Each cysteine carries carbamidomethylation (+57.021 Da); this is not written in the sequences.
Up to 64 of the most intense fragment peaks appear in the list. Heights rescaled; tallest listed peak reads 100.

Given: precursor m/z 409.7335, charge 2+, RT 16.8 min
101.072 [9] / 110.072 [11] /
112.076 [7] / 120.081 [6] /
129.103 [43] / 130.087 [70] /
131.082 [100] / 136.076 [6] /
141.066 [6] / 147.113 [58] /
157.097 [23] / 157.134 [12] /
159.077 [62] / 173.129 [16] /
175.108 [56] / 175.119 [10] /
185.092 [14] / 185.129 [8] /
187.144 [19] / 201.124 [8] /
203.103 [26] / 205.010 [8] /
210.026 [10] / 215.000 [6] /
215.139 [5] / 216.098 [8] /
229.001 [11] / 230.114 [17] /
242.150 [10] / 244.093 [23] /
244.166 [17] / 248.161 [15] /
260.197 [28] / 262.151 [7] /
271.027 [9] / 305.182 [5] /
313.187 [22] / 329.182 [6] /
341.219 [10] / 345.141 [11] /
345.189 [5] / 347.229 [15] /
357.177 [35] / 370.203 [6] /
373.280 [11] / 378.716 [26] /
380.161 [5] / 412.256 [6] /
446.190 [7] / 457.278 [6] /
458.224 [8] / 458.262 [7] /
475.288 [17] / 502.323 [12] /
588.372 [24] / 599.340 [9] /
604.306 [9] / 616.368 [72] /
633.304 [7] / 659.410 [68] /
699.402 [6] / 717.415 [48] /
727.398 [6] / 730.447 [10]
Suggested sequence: TTNEIIK
Match probability: 99%
Mods: none
Elemental formula: C35H63N9O13
Error: -2.5 ppm
Matched intensity: 42%
Backbone bonds with an ion: 6 of 6
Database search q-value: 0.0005
Organism: Homo sapiens
Fragment annotation: y1-H2O at 129.103, y1-NH3 at 130.087, y1 at 147.113, a2 at 175.108, b2-H2O at 185.092, b2 at 203.103, y2 at 260.197, internal-TNE at 345.141, internal-NEI at 357.177, y3 at 373.280, b4 at 446.190, internal-TNEI at 458.224, y4 at 502.323, y5-NH3 at 599.340, y5 at 616.368, y6-H2O at 699.402, y6 at 717.415

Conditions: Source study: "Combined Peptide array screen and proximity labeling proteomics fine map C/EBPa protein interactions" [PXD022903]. Source species: Homo sapiens. Conditions of this sample: strain: NB4; material: cells; extract: neutravidin pulldown of biotinylated proteins; method: BioID, label-free DDA, Q Exactive HF-X. Protease used: trypsin. Note that fragmentation was by HCD.